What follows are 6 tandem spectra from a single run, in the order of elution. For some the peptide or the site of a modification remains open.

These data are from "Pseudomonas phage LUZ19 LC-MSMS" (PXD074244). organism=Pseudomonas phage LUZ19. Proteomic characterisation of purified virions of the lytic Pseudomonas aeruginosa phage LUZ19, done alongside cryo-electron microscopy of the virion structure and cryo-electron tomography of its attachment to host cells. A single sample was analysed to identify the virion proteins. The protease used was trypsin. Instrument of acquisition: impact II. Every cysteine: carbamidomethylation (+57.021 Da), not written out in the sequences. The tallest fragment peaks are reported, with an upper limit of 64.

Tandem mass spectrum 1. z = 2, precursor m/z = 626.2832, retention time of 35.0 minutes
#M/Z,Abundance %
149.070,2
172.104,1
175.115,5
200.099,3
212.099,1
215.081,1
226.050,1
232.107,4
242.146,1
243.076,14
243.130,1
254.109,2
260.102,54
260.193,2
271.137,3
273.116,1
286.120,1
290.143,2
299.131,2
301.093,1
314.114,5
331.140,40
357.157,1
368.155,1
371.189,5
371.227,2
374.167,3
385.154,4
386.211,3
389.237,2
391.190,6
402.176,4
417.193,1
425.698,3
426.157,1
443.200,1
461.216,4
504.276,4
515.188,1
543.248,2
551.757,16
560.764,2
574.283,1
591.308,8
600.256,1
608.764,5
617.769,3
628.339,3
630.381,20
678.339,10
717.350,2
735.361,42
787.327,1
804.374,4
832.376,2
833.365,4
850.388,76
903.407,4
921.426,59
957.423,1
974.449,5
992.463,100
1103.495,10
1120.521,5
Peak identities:
m/z 290.143: y2
m/z 391.190: y3
m/z 504.276: y4
m/z 591.308: y5
m/z 678.339: y6
m/z 735.361: y7
m/z 850.388: y8
m/z 425.698: y8^2
m/z 921.426: y9
m/z 461.216: y9^2
m/z 992.463: y10
m/z 1120.521: y11
m/z 560.764: y11^2
m/z 260.102: b2
m/z 331.140: b3
m/z 402.176: b4
m/z 273.116: y2-NH3
m/z 374.167: y3-NH3
m/z 574.283: y5-NH3
m/z 717.350: y7-H2O
m/z 832.376: y8-H2O
m/z 833.365: y8-NH3
m/z 903.407: y9-H2O
m/z 974.449: y10-H2O
m/z 1103.495: y11-NH3
m/z 551.757: y11-H2O^2
m/z 243.076: b2-NH3
m/z 314.114: b3-NH3
m/z 385.154: b4-NH3
m/z 617.769: p-NH3^2
m/z 417.193: int. SLTD
Best candidate: MQAAN(+0.98)GSSLTDR (very strong, 99%)
Mods: deamidation on N5
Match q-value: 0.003
From protein: Internal virion protein (gp36, A9J7C3)
Location: 385-396

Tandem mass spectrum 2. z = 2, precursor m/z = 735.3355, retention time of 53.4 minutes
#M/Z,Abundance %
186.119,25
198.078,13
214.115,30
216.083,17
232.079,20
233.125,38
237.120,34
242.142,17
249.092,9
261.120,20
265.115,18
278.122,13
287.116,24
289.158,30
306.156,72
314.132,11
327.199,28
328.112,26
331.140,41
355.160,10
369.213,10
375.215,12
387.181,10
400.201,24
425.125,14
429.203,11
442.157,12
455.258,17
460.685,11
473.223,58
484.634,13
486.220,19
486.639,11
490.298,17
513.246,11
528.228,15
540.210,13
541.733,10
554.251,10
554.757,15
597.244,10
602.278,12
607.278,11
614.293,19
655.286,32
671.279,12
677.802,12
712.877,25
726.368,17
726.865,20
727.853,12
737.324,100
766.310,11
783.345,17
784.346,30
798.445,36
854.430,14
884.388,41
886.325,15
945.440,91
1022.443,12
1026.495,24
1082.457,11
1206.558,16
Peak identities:
m/z 289.158: y2
m/z 945.440: y8
m/z 473.223: y8^2
m/z 554.757: y9^2
m/z 265.115: b2
m/z 237.120: a2
Best candidate: TYPYPIMEADNR (very weak, 35%)

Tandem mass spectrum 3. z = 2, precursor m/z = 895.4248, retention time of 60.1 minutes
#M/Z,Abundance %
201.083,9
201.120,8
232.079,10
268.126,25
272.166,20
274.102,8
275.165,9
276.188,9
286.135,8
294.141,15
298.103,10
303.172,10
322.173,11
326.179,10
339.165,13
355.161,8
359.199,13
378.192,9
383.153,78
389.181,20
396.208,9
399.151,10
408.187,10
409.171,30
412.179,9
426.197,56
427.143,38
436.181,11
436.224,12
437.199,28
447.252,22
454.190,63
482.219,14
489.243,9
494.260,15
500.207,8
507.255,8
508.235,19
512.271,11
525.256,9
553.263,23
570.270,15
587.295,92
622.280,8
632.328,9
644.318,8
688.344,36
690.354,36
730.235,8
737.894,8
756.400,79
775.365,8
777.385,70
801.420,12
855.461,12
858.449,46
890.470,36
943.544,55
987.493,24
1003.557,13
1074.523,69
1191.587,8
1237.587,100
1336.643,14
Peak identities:
m/z 359.199: y3
m/z 587.295: y5
m/z 688.344: y6
m/z 801.420: y7
m/z 858.449: y8
m/z 987.493: y9
m/z 494.260: y9^2
m/z 1074.523: y10
m/z 1237.587: y11
m/z 1336.643: y12
m/z 268.126: b3
m/z 383.153: b4
m/z 454.190: b5
m/z 553.263: b6
m/z 570.270: y5-NH3
m/z 436.181: b5-H2O
m/z 355.161: a4
m/z 426.197: a5
m/z 274.102: int. SEG
Best candidate: D(-18.01)LGDAVYSEGLTPMSPR (weak, 55%); or DLGD(-18.01)AVYSEGLTPMSPR (very weak, 30%)
From protein: Major capsid protein (gp32, A9J7B7)
Location: 187-203

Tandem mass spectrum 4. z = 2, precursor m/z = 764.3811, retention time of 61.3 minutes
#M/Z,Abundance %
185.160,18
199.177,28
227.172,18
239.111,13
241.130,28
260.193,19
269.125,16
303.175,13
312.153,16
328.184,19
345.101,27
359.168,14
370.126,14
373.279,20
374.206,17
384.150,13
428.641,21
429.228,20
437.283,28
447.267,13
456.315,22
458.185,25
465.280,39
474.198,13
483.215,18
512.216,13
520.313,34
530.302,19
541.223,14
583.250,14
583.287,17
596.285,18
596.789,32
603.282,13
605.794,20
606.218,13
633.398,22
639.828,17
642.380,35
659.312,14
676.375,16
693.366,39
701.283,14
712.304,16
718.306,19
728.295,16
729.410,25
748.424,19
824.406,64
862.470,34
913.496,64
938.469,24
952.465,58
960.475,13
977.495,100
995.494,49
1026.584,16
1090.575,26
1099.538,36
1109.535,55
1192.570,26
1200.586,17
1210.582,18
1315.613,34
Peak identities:
m/z 303.175: y3
m/z 530.302: y5
m/z 693.366: y6
m/z 824.406: y7
m/z 952.465: y8
m/z 1099.538: y9
m/z 1200.586: y10
m/z 1315.613: y11
m/z 328.184: b3
m/z 429.228: b4
Best candidate: VLDTFQMYNIGAR (very strong, 99%)
Mods: none
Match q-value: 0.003
From protein: Major capsid protein (gp32, A9J7B7)
Location: 303-315

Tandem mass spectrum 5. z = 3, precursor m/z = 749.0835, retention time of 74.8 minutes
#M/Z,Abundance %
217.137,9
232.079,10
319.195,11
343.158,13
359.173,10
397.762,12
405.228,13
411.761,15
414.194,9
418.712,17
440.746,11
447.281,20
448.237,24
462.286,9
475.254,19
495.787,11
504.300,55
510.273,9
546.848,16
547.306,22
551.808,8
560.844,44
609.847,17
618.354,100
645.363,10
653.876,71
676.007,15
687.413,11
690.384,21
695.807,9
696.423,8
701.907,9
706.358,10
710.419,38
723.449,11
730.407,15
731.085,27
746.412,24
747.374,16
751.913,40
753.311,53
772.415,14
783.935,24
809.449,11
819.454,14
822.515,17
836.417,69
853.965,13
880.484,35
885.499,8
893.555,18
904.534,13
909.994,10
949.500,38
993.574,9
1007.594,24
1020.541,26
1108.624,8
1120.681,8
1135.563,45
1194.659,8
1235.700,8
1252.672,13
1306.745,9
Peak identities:
m/z 462.286: y4
m/z 904.534: y8
m/z 1108.624: y10
m/z 1252.672: y12
m/z 809.449: b7
m/z 405.228: b7^2
m/z 880.484: b8
m/z 440.746: b8^2
m/z 993.574: b9
Best candidate: IRPLEEAALGSGFTEVITITK (strong, 90%)
Mods: none
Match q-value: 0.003
From protein: Phage particle protein (gp48, A9J7E5)
Location: 23-43

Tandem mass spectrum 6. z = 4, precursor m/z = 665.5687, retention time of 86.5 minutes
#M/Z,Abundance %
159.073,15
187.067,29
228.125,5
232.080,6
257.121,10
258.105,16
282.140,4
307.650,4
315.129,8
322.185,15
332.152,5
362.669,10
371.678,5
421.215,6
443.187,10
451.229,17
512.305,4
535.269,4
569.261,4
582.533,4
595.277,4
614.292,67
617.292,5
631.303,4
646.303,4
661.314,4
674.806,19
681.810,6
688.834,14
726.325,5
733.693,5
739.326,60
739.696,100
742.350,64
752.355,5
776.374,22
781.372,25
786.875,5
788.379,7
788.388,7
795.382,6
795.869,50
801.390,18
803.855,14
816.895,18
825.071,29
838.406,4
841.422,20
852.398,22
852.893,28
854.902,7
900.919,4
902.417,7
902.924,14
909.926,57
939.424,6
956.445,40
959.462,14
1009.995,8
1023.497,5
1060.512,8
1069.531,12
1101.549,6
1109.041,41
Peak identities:
m/z 322.185: y2
m/z 451.229: y3
m/z 614.292: y4
m/z 307.650: y4^2
m/z 371.678: y5^2
m/z 841.422: y6
m/z 421.215: y6^2
m/z 956.445: y7
m/z 1069.531: y8
m/z 535.269: y8^2
m/z 803.855: y13^2
m/z 902.924: y15^2
m/z 959.462: y16^2
m/z 1009.995: y17^2
m/z 1060.512: y18^2
m/z 1109.041: y19^2
m/z 258.105: b3
m/z 315.129: b4
m/z 443.187: b5
m/z 362.669: y5-H2O^2
m/z 939.424: y7-NH3
m/z 661.314: p-NH3^4
m/z 512.305: int. PTTLV
Best candidate: DAAGQPTTLVVAADEILDVQYEFR, carrying a calcium ion in place of two protons (+37.947 Da) at an undetermined site (strong, 90%)
From protein: Tail fibre protein (gp40, A9J7D0)
Location: 144-167